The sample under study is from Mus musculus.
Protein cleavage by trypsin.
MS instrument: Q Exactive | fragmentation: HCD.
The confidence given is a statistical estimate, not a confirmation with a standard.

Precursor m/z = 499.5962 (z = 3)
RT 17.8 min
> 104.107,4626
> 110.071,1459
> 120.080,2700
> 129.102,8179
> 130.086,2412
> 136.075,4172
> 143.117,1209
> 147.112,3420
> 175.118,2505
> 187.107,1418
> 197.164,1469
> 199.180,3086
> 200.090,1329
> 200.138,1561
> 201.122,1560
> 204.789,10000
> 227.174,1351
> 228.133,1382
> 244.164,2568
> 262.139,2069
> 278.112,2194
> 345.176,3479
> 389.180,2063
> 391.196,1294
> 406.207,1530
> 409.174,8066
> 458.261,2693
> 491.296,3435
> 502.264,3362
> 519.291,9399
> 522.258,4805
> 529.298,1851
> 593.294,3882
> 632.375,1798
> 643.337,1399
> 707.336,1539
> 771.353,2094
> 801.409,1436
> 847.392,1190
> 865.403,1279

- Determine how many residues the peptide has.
  13 residues in total.

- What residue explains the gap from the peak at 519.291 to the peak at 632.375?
  The spacing of 113.084 matches leucine or isoleucine (L/I), whose residue mass is 113.084.

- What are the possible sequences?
  KYNILGTNAIM[Oxidation]DK
Posterior probability: 0.99

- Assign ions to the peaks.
  519.291: b_4, 129.102: y_1-H2O, 409.174: y_3, 522.258: y_4, 136.075: imm Y, 593.294: y_5, 345.176: y_3-CH4SO, 491.296: a_4, 147.112: y_1, 502.264: b_4-NH3, 199.180: int. IL-CO, 458.261: y_4-CH4SO, 130.086: y_1-NH3, 278.112: int. YN, 262.139: y_2, 389.180: b_3-NH3, 529.298: y_5-CH4SO, 632.375: b_5, 200.138: int. NI-CO, 707.336: y_6, 406.207: b_3, 801.409: y_8-CH4SO, 643.337: y_6-CH4SO, 228.133: int. NI, 227.174: int. IL, 391.196: int. YNI, 865.403: y_8, 847.392: y_8-H2O